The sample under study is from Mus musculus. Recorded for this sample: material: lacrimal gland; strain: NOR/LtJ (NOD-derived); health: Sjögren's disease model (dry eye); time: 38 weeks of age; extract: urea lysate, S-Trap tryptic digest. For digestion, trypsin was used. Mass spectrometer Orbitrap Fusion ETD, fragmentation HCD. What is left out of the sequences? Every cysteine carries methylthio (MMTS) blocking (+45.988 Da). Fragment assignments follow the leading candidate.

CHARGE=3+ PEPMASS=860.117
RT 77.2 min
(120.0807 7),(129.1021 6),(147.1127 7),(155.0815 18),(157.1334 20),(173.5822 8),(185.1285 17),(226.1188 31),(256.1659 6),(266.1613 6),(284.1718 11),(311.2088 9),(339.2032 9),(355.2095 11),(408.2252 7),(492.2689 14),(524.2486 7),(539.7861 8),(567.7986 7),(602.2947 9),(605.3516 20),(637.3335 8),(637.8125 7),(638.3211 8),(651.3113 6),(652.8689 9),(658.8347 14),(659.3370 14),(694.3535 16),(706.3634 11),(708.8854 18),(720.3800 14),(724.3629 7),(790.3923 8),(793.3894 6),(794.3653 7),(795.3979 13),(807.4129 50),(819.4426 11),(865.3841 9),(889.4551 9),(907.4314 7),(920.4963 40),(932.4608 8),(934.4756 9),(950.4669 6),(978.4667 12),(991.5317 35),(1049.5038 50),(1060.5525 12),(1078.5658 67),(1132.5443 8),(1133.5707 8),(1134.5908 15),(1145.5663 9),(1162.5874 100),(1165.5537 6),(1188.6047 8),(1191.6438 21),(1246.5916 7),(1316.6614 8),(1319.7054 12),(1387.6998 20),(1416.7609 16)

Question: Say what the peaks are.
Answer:
  1162.5874 b(12)+
  1078.5658 y(10)+
  1049.5038 b(11)+
  807.4129 y(7)+
  920.4963 y(8)+
  991.5317 y(9)+
  226.1188 internal PGA
  1191.6438 y(11)+
  1387.6998 b(15)+
  605.3516 y(5)+
  157.1334 a(2)+
  155.0815 internal PG
  708.8854 y(14)++
  185.1285 b(2)+
  694.3535 b(15)++
  1416.7609 y(14)+
  1134.5908 a(12)+
  492.2689 y(4)+
  720.3800 y(6)+
  658.8347 b(14)++
  659.3370 b(14)++ isotope
  1060.5525 y(10)-H2O+
  1319.7054 y(13)+
  355.2095 y(3)+
  284.1718 y(2)+
  706.3634 b(8)+
  819.4426 b(9)+
  1145.5663 b(12)-NH3+
  934.4756 b(10)+
  339.2032 internal LPGA
  539.7861 y(10)++
  790.3923 y(7)-NH3+
  1316.6614 b(14)+
  1188.6047 y(24)-H2O++
  147.1127 y(1)+
  266.1613 y(2)-H2O+
  256.1659 b(3)+
  129.1021 y(1)-H2O+

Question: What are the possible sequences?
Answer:
* ALANAAGHLDDLPGALSALSDLHAHK (prob. 0.99)

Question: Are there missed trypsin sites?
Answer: Count: 0.

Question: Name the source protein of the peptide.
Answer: Alpha globin 1 (Hba-a1, Q91VB8), residues 66 to 91 (other genes whose proteins hold it: 5).

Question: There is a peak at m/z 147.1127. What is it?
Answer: The peak at m/z 147.1127 is assigned to y(1)+, which represents the last residue (K), charge 1+.